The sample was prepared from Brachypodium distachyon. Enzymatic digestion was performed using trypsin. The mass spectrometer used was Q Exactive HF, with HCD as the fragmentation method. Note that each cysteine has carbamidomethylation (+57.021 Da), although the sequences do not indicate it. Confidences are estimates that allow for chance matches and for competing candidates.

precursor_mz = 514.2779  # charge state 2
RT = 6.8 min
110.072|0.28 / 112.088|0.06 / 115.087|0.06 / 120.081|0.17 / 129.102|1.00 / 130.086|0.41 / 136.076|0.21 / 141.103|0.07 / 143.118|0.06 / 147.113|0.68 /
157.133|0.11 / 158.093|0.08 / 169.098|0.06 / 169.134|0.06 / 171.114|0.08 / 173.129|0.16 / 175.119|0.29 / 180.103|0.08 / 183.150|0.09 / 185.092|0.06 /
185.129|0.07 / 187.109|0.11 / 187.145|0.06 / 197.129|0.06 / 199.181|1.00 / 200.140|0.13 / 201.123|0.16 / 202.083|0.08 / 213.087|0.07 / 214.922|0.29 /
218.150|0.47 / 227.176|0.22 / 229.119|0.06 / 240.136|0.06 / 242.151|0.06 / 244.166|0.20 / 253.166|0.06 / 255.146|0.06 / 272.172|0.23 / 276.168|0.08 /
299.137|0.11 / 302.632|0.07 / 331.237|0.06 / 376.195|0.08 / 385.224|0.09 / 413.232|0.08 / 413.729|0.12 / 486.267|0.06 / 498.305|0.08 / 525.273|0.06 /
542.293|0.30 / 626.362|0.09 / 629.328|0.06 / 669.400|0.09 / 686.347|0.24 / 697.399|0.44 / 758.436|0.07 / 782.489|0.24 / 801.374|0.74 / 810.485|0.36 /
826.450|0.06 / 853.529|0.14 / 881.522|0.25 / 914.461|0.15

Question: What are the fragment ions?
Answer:
y1 +K 147.11
y2 +P 244.17
y5 +PSN 542.29
y6 +S 629.33
y7 +G 686.35
y8 +D 801.37
y9 +L 914.46
b2 +LL 227.18
y1-H2O 129.10
y1-NH3 130.09
a2 199.18
PSN internal 299.14

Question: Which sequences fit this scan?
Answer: LLDGSPSNPK (prob. 99%)

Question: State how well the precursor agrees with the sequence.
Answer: Taking 514.2746 as the calculated m/z, the error equals +6.5 ppm.

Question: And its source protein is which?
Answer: ATP-dependent 6-phosphofructokinase (LOC100839985, I1H114), residues 528 to 537.